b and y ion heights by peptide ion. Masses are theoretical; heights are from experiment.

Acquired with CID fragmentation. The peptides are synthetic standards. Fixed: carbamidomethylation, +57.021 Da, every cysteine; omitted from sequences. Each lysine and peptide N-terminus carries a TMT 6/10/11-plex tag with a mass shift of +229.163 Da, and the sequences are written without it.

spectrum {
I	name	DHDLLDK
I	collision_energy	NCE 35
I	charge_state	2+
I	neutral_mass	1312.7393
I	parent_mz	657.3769
mz	rel. int.	ion
345.1971	0.35	b1
359.2390	0.03	y4²⁺
376.2757	0.98	y1
416.7525	0.01	y5²⁺
482.2561	0.12	b2
485.2820	0.06	y6²⁺
491.3027	0.21	y2
597.2830	1.00	b3
604.3867	0.25	y3
710.3671	0.18	b4
717.4708	0.86	y4
823.4511	0.19	b5
832.4977	0.22	y5
938.4781	0.82	b6
969.5566	0.36	y6
}

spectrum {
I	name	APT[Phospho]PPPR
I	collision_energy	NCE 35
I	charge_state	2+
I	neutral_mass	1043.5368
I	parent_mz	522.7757
mz	rel. int.	ion
175.1190	0.01	y1
301.2073	0.04	b1
369.2245	0.01	y3
466.2773	1.00	y4
579.2741	0.12	b3
744.3440	0.02	y6
}

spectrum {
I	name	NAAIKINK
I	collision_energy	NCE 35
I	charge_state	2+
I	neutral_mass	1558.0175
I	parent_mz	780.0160
mz	rel. int.	ion
344.2131	0.39	b1
376.2757	0.52	y1
415.2502	0.49	b2
478.8183	0.30	b5²⁺
480.8340	0.18	y4²⁺
486.2874	0.80	b3
490.3187	0.61	y2
535.3604	0.12	b6²⁺
537.3760	0.25	y5²⁺
572.8945	0.21	y6²⁺
592.3818	0.38	b7²⁺
599.3714	0.63	b4
603.4027	0.70	y3
608.4131	0.42	y7²⁺
956.6293	0.84	b5
960.6606	1.00	y4
1069.7134	0.58	b6
1073.7446	0.50	y5
1144.7819	0.55	y6
1183.7563	0.39	b7
1215.8190	0.34	y7
}

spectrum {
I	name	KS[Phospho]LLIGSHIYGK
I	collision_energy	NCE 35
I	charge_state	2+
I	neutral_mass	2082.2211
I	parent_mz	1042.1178
mz	rel. int.	ion
376.2757	0.29	y1
433.2972	0.11	y2
467.2714	0.02	y6²⁺
575.8537	0.03	b6²⁺
587.4281	0.20	b1
596.3605	0.20	y3
608.8662	0.01	y9²⁺
619.3697	0.04	b7²⁺
665.4082	0.03	y10²⁺
709.4446	0.09	y4
744.4412	0.03	b9²⁺
748.9074	0.10	y11²⁺
754.4265	0.07	b2
825.9728	0.10	b10²⁺
846.5035	0.15	y5
854.4836	1.00	b11²⁺
867.5105	0.05	b3
933.5355	0.22	y6
980.5946	0.44	b4
990.5570	0.54	y7
1093.6787	0.16	b5
1103.6411	0.14	y8
1150.7001	0.02	b6
1216.7251	0.14	y9
1329.8092	0.12	y10
1374.7910	0.04	b8
1487.8751	0.06	b9
1496.8075	0.05	y11
1650.9385	0.05	b10
1707.9600	0.04	b11
}